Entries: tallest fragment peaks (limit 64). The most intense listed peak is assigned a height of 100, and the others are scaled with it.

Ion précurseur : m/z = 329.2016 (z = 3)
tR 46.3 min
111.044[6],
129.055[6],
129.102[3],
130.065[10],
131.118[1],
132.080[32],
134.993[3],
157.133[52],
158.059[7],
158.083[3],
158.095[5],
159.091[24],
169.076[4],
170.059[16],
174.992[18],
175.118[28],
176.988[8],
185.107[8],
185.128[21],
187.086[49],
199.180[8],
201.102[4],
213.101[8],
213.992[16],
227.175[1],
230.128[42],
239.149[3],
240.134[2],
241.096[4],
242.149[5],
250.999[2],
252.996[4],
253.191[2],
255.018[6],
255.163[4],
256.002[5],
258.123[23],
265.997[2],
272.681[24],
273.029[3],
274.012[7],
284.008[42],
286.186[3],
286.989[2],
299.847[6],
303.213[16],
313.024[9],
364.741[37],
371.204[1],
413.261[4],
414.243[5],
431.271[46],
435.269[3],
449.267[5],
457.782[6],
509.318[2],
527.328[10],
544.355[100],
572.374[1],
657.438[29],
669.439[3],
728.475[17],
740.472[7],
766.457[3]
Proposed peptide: AWALLQKR 0.99
Monoisotopic mass: 984.5869 Da; Error: -4.0 ppm; Matched intensity: 61%; Protein's organism: Homo sapiens; Measured neutral mass: 984.583 Da; Stretches of unproven order: none
Peak labels:
157.133	internal AL-CO
159.091	imm. W
175.118	y1
185.128	internal AL
199.180	internal LL-CO
227.175	internal LL
230.128	a2
242.149	internal LQ
258.123	b2
272.681	y4++
286.186	y2-NH3
303.213	y2
364.741	y6++
371.204	internal WAL
413.261	y3-H2O
414.243	y3-NH3
431.271	y3
449.267	y7-NH3++
457.782	y7++
527.328	y4-NH3
544.355	y4
657.438	y5
728.475	y6

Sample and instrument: Species: Homo sapiens. Digested with trypsin. Fragmentation technique: HCD.